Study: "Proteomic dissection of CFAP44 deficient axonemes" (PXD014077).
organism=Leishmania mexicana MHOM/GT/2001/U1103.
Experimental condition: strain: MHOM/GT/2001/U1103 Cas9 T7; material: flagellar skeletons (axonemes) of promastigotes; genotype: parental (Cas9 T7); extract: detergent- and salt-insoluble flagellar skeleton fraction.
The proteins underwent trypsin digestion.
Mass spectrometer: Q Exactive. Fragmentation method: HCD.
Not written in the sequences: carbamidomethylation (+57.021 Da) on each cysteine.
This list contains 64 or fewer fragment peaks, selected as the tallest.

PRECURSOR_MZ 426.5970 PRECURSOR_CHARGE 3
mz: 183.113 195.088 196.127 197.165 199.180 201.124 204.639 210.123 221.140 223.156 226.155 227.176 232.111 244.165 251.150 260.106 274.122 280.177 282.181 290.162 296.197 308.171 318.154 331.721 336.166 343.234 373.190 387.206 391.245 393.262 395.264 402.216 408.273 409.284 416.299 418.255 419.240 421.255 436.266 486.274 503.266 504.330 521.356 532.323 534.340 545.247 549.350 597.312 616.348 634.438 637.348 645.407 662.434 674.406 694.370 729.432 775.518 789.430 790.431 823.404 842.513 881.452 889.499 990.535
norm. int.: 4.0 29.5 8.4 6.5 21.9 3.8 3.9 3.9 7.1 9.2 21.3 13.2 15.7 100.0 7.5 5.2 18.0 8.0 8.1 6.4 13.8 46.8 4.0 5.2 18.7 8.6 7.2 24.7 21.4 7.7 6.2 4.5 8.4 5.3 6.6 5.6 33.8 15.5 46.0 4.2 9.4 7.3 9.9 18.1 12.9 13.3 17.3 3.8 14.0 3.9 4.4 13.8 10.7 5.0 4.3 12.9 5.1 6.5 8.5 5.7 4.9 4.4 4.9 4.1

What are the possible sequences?
1. KLGHILICVPK [0.99]

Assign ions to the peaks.
210.123: b4-NH3++
226.155: y2-H2O
244.165: y2
282.181: b3-NH3
308.171: internal LGH
331.721: b6++
343.234: y3
373.190: internal ICV
387.206: internal LIC
408.273: a4
418.255: b4-H2O
419.240: b4-NH3
421.255: internal LGHI
436.266: b4
486.274: internal LICV
503.266: y4
521.356: a5
532.323: b5-NH3
549.350: b5
616.348: y5
634.438: a6
645.407: b6-NH3
662.434: b6
729.432: y6
775.518: b7
842.513: y7

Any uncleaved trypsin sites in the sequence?
1 missed, following K1.

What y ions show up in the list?
y2, y3, y4, y5, y6 and y7.

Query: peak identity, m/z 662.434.
m/z 662.434 is assigned as b6, that is, the first 6 residues (KLGHIL), charge 1+.